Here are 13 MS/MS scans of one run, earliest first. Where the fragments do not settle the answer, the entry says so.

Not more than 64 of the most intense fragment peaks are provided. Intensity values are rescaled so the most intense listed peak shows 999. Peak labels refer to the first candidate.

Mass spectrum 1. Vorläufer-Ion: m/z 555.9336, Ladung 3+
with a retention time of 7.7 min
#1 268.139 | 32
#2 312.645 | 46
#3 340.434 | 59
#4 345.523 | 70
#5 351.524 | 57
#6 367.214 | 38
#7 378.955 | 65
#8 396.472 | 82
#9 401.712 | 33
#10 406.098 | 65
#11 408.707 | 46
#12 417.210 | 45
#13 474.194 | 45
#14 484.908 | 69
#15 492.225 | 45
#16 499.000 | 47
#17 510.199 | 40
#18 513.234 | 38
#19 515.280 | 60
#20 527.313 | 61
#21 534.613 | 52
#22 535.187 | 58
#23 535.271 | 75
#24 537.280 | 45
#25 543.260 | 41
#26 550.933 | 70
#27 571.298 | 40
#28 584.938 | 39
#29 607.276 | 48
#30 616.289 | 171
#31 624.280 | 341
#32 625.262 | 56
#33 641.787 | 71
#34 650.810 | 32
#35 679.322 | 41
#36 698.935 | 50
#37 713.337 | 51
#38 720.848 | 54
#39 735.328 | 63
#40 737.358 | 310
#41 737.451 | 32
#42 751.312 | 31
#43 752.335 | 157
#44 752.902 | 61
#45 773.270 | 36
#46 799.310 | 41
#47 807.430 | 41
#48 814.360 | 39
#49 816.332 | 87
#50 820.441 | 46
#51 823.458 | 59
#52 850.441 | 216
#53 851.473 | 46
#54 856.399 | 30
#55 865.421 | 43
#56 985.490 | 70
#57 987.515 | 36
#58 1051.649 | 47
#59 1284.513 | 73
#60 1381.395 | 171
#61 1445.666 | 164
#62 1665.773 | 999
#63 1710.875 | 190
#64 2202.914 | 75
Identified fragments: y6 (816.332); b5 (624.280); b5++ (312.645); b6 +I (737.358); b7 +I (850.441); b8 +H (987.515); y6-CH4SO (752.335); y6-NH3 (799.310); y7-CH4SO (865.421); y8-NH3++ (513.234); y12-CH4SO (1445.666); b4-NH3 (492.225); b7-NH3++ (417.210); b10-NH3++ (607.276); a3 (367.214); prec (1665.773)
Call: RTHNDIIHNENM[Oxidation]R
Conf.: fairly high
Molecular formula: C66H108N26O23S; Matched intensity: 48%; From protein: Ezrin (EZR, P15311); Position in protein: 547-559

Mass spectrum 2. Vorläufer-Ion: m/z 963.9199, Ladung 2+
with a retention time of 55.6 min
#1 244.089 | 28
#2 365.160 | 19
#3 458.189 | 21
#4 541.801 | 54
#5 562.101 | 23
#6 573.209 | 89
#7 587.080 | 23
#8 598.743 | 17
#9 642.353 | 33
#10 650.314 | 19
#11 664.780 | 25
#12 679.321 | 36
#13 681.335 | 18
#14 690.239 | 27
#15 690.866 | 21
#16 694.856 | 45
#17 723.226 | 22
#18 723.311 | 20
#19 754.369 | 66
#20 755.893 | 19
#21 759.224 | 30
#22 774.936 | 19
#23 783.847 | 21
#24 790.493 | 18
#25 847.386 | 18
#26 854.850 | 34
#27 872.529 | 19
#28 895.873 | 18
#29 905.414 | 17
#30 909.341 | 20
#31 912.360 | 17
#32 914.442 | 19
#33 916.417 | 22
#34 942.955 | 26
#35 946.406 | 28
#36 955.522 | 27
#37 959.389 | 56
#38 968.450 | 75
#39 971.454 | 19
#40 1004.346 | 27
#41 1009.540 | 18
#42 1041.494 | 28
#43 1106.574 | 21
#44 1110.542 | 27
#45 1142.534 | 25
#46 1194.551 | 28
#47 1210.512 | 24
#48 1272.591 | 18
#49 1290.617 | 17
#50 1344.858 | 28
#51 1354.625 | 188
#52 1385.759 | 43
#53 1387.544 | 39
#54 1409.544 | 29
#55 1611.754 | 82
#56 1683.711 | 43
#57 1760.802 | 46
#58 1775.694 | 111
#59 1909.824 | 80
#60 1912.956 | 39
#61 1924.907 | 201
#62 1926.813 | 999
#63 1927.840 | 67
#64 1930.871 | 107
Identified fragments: y5 (681.335); y8 +SAE (968.450); y10 +AA (1110.542); y12 +PM[Oxidation] (1354.625); y15 +DVD (1683.711); b2 +NE (244.089); b4 +DV (458.189); b5 +D (573.209); b9 (959.389); b13 (1409.544); y12-CH4SO (1290.617); prec (1926.813)
Call: NEDVDPM[Oxidation]AASAEYELEK
Conf.: fairly high
Molecular formula: C80H123N19O34S; Matched intensity: 46%; From protein: Neurabin-2 (PPP1R9B, Q96SB3); Position in protein: 471-487

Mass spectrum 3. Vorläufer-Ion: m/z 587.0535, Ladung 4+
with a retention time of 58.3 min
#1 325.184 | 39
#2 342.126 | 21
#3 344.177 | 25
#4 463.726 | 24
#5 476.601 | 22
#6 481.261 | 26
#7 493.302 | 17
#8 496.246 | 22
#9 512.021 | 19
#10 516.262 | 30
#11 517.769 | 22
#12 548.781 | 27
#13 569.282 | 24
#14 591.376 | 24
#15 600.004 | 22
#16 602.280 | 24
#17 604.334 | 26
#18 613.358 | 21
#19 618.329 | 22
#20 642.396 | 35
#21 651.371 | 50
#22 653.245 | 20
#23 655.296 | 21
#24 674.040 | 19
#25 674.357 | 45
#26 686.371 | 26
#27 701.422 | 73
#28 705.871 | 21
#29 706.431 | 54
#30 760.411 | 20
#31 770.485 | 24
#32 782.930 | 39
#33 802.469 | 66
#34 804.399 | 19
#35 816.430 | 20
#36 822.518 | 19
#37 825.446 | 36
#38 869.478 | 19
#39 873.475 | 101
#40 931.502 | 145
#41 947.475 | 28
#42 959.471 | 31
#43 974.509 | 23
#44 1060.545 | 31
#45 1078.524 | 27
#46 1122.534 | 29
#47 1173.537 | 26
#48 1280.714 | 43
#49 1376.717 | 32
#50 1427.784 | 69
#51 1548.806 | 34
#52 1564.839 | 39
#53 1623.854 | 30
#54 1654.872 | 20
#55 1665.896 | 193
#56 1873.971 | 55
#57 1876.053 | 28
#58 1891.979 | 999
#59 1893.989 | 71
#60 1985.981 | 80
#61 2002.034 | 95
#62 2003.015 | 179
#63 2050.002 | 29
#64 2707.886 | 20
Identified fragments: y12 (1280.714); y13 +F (1427.784); y13+++ (476.601); y14 +H (1564.839); y14++ (782.930); y15 +T (1665.896); y17 +PE (1891.979); b10 (1122.534); b18++ (959.471); y13-NH3++ (705.871); y17-H2O (1873.971); y18-H2O (2002.034); y18-NH3 (2003.015)
Call: [Gln->pyro-Glu]-QLTQPETHFGREPAAAISRPR
Conf.: fairly high
Molecular formula: C102H161N33O31; Matched intensity: 51%; From protein: Drebrin-like protein (DBNL, Q9UJU6); Position in protein: 289-309

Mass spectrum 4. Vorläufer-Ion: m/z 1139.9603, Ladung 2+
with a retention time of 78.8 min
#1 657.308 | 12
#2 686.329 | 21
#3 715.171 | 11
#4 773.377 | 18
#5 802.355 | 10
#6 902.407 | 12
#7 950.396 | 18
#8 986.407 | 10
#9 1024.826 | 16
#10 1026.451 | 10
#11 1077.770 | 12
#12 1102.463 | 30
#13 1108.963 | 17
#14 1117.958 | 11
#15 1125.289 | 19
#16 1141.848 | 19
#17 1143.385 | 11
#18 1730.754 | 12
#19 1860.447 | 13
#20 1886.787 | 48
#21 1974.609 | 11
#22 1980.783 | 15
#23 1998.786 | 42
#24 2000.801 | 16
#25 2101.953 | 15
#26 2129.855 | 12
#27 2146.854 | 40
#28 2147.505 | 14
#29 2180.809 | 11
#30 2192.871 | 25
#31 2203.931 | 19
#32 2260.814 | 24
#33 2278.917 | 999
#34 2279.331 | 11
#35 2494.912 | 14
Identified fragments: y7 (802.355); b6 (686.329); b7 +S (773.377); b8 +E (902.407); b18 (1998.786); b18-H2O (1980.783); prec (2278.917)
Call: VEAKEESEESDEDM[Oxidation]GFGLFD
Conf.: fairly high
Molecular formula: C95H139N21O42S; Matched intensity: 70%

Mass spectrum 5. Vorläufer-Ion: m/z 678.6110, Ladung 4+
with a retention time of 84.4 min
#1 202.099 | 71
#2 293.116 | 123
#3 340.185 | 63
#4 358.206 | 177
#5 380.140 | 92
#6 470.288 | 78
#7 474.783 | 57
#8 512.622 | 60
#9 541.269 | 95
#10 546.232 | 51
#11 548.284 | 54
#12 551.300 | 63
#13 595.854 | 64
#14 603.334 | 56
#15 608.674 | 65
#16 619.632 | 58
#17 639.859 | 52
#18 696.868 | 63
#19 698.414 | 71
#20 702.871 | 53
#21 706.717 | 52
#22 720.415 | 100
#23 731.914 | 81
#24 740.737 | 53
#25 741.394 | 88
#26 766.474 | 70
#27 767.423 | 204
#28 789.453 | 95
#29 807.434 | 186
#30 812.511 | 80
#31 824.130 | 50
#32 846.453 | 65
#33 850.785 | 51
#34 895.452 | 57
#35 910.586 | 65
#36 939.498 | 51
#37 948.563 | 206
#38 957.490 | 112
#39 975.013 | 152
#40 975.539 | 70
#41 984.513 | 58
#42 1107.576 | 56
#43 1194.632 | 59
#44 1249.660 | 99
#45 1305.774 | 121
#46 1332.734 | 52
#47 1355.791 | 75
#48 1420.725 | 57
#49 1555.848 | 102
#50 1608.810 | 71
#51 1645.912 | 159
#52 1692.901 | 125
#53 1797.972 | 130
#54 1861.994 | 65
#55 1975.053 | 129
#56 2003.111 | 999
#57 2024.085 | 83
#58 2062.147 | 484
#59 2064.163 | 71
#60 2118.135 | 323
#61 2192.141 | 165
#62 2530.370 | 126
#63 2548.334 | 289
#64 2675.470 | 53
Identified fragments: y3 +PNK (358.206); y6 +NLI (698.414); y8 +HI (948.563); y8++ (474.783); y10++ +EL (595.854); y13++ +SGK (731.914); y18 (2003.111); y19 +D (2118.135); y19+++ (706.717); y23 (2548.334); b2 +YE (293.116); b3 +S (380.140); y23-H2O (2530.370)
Call: YESLTDPSKLDSGKELHINLIPNK
Conf.: fairly high
Molecular formula: C120H195N31O40; Matched intensity: 36%

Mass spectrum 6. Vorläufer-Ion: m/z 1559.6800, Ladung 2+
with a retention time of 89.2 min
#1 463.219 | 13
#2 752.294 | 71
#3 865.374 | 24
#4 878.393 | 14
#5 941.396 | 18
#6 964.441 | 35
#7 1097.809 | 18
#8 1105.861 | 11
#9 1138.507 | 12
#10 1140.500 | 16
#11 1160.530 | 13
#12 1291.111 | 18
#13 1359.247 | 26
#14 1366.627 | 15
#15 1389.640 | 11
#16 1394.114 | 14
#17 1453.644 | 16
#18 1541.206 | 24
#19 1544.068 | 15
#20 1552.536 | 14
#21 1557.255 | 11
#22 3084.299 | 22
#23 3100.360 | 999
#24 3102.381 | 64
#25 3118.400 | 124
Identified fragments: y6 (752.294); y7 +L (865.374); y8 +V (964.441); y13 (1453.644); b8 (941.396); y13-CH4SO (1389.640)
Call: MFFDAELSQMQTHVSDTSVVLSM[Oxidation]DNNR
Conf.: low

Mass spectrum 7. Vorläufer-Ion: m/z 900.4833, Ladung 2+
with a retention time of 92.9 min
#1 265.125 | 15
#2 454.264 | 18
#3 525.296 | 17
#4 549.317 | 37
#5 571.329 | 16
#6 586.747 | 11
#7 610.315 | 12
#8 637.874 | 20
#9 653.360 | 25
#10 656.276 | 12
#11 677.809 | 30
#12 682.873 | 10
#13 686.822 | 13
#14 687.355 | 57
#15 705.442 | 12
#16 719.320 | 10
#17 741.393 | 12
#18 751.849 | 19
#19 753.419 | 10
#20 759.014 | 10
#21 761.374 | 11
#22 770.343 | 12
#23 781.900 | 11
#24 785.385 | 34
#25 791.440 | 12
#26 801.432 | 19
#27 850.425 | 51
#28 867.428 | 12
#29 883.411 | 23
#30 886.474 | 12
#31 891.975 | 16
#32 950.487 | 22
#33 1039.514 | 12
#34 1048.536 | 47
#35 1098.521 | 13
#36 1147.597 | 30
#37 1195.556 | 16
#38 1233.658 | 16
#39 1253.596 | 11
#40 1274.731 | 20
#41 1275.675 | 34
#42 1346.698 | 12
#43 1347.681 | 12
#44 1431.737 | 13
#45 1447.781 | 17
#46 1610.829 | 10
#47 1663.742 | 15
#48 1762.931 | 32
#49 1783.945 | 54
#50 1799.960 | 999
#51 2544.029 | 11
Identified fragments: y4 (549.317); y6 +LE (791.440); y8 +EQ (1048.536); y9 +V (1147.597); y10 +Q (1275.675); y11 +A (1346.698); y12 +T (1447.781); b4 (454.264); b5 +A (525.296); b6 +Q (653.360); b11-H2O (1233.658); prec-NH3++ (891.975); prec (1799.960)
Call: [Gln->pyro-Glu]-QKLTAQVEQLEVFQR
Conf.: fairly high
Molecular formula: C80H130N22O25; Matched intensity: 65%; From protein: Nuclear mitotic apparatus protein 1 (NUMA1, Q14980); Position in protein: 1531-1545

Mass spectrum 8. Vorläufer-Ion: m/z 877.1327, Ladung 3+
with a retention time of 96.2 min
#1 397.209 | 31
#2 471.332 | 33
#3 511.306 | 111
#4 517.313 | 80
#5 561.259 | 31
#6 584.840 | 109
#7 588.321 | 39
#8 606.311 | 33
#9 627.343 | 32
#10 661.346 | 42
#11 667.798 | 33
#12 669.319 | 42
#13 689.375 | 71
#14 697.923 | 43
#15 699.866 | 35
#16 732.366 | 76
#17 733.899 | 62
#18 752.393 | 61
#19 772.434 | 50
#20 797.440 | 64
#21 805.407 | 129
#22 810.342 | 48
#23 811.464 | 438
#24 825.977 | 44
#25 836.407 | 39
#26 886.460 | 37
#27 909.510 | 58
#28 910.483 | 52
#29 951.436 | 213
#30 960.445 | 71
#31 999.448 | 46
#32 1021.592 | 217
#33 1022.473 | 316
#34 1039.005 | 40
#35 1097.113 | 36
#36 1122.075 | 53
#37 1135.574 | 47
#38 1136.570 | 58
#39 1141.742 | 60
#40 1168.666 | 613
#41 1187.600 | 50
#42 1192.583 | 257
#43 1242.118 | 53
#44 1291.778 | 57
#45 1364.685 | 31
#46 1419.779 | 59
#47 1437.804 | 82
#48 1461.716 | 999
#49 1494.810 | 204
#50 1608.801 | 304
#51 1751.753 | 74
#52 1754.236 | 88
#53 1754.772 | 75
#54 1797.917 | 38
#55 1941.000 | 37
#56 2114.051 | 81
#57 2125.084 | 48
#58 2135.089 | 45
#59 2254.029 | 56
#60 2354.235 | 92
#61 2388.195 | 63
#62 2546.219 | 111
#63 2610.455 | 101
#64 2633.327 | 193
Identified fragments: y5 (588.321); y6 +T (689.375); y7 +M[Oxidation] (836.407); y8 +D (951.436); y9 +A (1022.473); y10 +L (1135.574); y11 +G (1192.583); y13 +TA (1364.685); y14 +P (1461.716); y15 +F (1608.801); y23 (2388.195); b8 (811.464); b10 +PL (1021.592); b10++ (511.306); b11 +F (1168.666); b11++ (584.840); b14 +PTA (1437.804); b15 +G (1494.810); b19 (1941.000); b24++ (1242.118); b14-H2O (1419.779); int PLFPTA (627.343); y10 M+1 (1136.570)
Call: KLPVSSAQPLFPTAGLADM[Oxidation]TAELQK
Conf.: fairly high
Molecular formula: C117H193N29O37S; Matched intensity: 64%; From protein: Signal-transducing adaptor protein 2 (STAP2, Q9UGK3); Position in protein: 369-393

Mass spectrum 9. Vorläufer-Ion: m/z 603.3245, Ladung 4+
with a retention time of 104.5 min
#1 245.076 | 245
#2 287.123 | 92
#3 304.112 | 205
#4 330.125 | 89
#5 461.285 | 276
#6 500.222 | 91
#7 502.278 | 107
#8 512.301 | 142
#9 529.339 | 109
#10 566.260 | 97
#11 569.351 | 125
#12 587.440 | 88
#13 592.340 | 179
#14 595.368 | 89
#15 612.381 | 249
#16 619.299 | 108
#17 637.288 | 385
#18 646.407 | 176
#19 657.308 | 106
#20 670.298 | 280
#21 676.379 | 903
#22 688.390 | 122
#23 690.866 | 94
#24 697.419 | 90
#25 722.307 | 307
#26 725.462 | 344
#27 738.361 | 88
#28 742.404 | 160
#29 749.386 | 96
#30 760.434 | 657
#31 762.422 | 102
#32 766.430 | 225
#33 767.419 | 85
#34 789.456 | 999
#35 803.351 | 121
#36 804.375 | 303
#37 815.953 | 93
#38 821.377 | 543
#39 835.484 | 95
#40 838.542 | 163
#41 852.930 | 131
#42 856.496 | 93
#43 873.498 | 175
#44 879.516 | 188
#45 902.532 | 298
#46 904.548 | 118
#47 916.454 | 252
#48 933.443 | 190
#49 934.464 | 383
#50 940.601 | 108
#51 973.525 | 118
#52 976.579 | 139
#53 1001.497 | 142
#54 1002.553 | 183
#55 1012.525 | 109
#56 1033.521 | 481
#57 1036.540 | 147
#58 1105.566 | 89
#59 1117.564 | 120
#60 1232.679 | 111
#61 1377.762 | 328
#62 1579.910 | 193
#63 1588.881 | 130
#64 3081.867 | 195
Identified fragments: y4 (461.285); y7 +DAI (760.434); y8 +I (873.498); y9 +E (1002.553); y10 +D (1117.564); y12 +FI (1377.762); b5 (566.260); b6 +A (637.288); b8 +PS (821.377); b9 +I (934.464); b10 +V (1033.521); y8-NH3 (856.496); b9-H2O (916.454)
Call: VAEEHAPSIVFIDEIDAIGTKR
Conf.: fairly high
Molecular formula: C107H172N28O35; Matched intensity: 30%; From protein: 26S proteasome regulatory subunit 4 (PSMC1, P62191); Position in protein: 273-294

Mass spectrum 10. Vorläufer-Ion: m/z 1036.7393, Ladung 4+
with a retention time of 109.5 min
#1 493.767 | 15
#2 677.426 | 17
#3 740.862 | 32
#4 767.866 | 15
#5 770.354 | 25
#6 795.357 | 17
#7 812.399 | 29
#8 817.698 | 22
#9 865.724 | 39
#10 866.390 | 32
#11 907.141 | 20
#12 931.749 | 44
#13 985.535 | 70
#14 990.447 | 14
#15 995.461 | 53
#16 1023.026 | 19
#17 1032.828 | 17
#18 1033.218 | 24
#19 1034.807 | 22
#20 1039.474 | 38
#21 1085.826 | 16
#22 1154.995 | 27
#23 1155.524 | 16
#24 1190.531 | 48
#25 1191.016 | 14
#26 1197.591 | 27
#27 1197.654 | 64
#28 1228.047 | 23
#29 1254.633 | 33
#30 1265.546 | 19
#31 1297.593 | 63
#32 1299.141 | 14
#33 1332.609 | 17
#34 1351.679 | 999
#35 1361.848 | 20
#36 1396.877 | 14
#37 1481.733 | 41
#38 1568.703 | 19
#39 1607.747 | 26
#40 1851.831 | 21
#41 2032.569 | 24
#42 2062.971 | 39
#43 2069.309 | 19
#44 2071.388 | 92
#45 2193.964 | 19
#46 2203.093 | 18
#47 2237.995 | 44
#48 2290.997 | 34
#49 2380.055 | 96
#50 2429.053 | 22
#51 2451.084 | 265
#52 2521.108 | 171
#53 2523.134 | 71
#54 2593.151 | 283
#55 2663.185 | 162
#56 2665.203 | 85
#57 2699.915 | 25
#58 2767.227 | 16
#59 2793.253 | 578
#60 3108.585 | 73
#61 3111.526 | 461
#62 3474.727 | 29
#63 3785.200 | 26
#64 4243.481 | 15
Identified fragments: y9 (985.535); y11 +PD (1197.591); y12 +G (1254.633); y13 +P (1351.679); y14++ +E (740.862); b8 (990.447); b13 (1607.747); b15 +DE (1851.831); b18 +QEE (2237.995); b19++ +A (1154.995); b19+++ (770.354); b20 +A (2380.055); b20++ (1190.531); b21 +A (2451.084); b21+++ (817.698); b23 +AA (2593.151); b24++ +A (1332.609); b25 +E (2793.253); b25+++ (931.749); y15-NH3++ (767.866); b19-H2O (2290.997)
Call: RVDIDEFDENKFVDEQEEAAAAAAEPGPDPSEVDGLLR
Conf.: fairly high
Molecular formula: C177H271N47O68; Matched intensity: 57%; From protein: Actin-related protein 2/3 complex subunit 5-like protein (ARPC5L, Q9BPX5); Position in protein: 12-49

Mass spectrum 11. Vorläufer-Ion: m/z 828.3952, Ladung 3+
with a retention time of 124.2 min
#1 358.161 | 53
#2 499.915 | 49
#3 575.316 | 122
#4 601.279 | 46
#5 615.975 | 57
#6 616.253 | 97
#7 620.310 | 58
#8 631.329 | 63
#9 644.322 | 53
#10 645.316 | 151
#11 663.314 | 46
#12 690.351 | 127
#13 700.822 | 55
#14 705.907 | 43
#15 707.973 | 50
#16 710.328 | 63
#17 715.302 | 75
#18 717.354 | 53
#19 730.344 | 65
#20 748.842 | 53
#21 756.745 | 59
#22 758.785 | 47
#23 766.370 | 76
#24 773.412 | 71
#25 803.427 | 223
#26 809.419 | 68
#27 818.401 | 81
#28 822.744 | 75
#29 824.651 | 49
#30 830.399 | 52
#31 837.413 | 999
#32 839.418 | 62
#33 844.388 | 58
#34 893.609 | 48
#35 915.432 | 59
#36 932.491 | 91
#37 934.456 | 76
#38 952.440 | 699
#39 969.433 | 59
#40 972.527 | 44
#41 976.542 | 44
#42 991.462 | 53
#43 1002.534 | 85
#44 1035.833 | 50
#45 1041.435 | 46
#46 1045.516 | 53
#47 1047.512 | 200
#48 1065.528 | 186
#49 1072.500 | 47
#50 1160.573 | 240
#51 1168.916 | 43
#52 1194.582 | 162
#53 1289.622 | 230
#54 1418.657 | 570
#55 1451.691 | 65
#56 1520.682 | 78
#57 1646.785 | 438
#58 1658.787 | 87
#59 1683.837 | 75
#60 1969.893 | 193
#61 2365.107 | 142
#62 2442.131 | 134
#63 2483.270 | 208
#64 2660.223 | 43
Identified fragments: y7 (837.413); y8 +D (952.440); y9 +L (1065.528); y10 +E (1194.582); b5 (575.316); b6 +D (690.351); b7 +I (803.427); b9 +ED (1047.512); b10 +L (1160.573); b11 +E (1289.622); b11++ (645.316); b12 +E (1418.657); b13++ +L (766.370); b14 +D (1646.785); y7-CH4SO (773.412); y12-NH3++ (710.328); b8-NH3 (915.432); b12-H2O++ (700.822); int DIE (358.161)
Call: AFKDIDIEDLEELDPDFIM[Oxidation]AK
Conf.: fairly high
Molecular formula: C111H171N23O39S; Matched intensity: 60%; From protein: Eukaryotic translation initiation factor 3 subunit A (EIF3A, Q14152); Position in protein: 652-672

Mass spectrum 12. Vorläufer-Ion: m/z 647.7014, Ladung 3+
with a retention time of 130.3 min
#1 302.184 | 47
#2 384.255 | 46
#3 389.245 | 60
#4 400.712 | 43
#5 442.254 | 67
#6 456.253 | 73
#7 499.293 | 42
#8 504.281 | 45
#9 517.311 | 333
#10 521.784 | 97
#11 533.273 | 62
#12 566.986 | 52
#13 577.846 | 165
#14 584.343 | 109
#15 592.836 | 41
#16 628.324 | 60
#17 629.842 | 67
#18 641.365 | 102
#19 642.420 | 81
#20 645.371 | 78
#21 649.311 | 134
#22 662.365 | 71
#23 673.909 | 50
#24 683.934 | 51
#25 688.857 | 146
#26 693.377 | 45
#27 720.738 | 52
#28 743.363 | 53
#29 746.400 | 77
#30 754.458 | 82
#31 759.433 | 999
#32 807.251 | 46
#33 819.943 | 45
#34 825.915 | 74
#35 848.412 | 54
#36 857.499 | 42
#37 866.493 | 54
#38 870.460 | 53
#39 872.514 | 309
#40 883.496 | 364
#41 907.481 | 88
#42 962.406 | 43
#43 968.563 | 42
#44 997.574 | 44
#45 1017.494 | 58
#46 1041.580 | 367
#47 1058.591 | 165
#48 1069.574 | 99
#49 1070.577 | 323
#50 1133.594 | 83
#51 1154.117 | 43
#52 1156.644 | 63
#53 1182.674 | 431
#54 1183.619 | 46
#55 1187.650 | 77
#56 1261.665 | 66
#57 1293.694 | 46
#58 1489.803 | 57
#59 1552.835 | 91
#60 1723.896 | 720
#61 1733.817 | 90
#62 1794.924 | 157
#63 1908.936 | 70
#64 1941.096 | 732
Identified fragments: y3 +LTR (389.245); y4 +Q (517.311); y6 +LE (759.433); y7 +I (872.514); y8 +W (1058.591); y9 +E (1187.650); b6 (754.458); b7 +E (883.496); b7++ (442.254); b8 +W (1069.574); b9 +I (1182.674); b12 +LEQ (1552.835); y4-H2O (499.293); y8-NH3 (1041.580); y13-H2O++ (819.943); prec (1941.096)
Call: KRLNLEEWILEQLTR
Conf.: fairly high
Molecular formula: C87H145N25O25; Matched intensity: 50%; From protein: Protein phosphatase 1 regulatory subunit 14B (PPP1R14B, Q96C90); Position in protein: 67-81
Apparently also in the isolation window: FASFIDKVQFLEQQNK (3+, m/z 648.00): y9 (1133.594); y12 (1489.803); y14 (1723.896); y15 (1794.924)

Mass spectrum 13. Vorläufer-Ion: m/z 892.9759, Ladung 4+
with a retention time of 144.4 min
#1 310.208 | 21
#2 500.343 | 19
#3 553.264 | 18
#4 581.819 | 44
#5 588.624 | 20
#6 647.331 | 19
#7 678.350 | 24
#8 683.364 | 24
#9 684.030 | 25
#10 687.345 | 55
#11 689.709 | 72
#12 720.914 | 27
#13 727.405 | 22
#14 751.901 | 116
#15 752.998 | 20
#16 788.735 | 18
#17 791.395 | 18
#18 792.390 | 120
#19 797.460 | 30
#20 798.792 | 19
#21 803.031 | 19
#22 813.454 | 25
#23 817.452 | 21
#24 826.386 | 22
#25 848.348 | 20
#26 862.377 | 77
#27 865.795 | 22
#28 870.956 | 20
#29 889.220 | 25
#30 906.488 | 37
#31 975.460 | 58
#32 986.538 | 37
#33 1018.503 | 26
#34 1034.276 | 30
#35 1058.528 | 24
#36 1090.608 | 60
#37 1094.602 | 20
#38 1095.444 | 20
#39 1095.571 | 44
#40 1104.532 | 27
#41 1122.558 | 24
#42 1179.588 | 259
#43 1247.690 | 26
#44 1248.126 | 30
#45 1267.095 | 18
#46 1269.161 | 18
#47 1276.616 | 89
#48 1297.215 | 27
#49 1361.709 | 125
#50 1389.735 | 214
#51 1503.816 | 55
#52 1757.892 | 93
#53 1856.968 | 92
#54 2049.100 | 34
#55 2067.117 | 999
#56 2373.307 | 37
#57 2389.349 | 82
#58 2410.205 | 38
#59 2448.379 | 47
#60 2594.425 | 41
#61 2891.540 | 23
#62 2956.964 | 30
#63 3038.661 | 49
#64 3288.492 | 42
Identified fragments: y5 (678.350); y6 +N (792.390); y15 (1757.892); y16 +V (1856.968); y18 +PI (2067.117); y18+++ (689.709); y19++ +L (1090.608); y19+++ (727.405); y21+++ +PI (797.460); y23 +FG (2594.425); b9 (1122.558); b10 +G (1179.588); b11 +P (1276.616); b12 +I (1389.735); b13++ +L (751.901); b16++ +PIV (906.488); b23++ (1297.215); b26 +AIN (2891.540); b27 +F (3038.661); y15-NH3++ (870.956); y18-H2O (2049.100); y21-NH3 (2373.307); b9-H2O (1104.532); b9-NH3++ (553.264); a12 (1361.709)
Call: TKVM[Oxidation]QEEIFGPILPIVPVKNVDEAINFINER
Conf.: fairly high
Molecular formula: C162H262N40O48S; Matched intensity: 69%; From protein: Aldehyde dehydrogenase family 3 member A2 (ALDH3A2, P51648); Position in protein: 325-355

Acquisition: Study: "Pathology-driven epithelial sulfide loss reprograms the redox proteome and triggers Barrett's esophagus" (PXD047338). Sampled organism(s): Homo sapiens. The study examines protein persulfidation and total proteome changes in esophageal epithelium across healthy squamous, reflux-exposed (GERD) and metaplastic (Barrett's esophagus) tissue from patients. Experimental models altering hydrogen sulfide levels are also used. Experimental condition: material: esophageal biopsy. Digestion: trypsin. What were the spectra measured on? timsTOF Pro 2.